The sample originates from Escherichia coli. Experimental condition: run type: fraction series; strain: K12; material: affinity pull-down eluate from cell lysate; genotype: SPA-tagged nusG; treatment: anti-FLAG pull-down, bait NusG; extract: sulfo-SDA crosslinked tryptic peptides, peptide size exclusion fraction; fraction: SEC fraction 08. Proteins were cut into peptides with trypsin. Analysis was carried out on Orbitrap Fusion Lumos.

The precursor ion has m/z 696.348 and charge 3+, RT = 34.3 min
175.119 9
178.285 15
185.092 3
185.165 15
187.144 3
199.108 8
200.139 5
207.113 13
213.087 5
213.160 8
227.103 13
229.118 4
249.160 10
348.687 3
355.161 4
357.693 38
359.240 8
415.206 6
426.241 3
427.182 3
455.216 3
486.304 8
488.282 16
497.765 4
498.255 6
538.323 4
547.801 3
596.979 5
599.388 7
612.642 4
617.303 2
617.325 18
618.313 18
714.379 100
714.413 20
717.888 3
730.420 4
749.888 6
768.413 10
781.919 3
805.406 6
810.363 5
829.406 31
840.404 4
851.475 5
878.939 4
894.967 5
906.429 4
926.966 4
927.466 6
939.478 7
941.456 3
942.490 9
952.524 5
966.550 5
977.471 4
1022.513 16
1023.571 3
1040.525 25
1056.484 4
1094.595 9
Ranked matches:
#1 AYPEQSM[Oxidation]AVAATHDLPTLR | high
Modifications: oxidation on M7 | Chemical formula: C90H143N25O30S | Matched intensity: 22% | Bonds covered: 9 of 18 | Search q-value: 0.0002 | Observed mass: 2086.022 Da | Order not shown by the fragments: A1-Y2, P3-Q5, S6-V9, P16-L18
Ion assignments:
175.119,y1
486.304,y4
599.388,y5
714.413,y6
851.475,y7
426.241,y7²⁺
952.524,y8
1094.595,y10
547.801,y10²⁺
749.888,y14²⁺
926.966,y17²⁺
618.313,y17³⁺
717.888,y14-CH4SO²⁺
805.406,y15-NH3²⁺
894.967,y17-CH4SO²⁺
207.113,a2
927.466,y17²⁺ isotope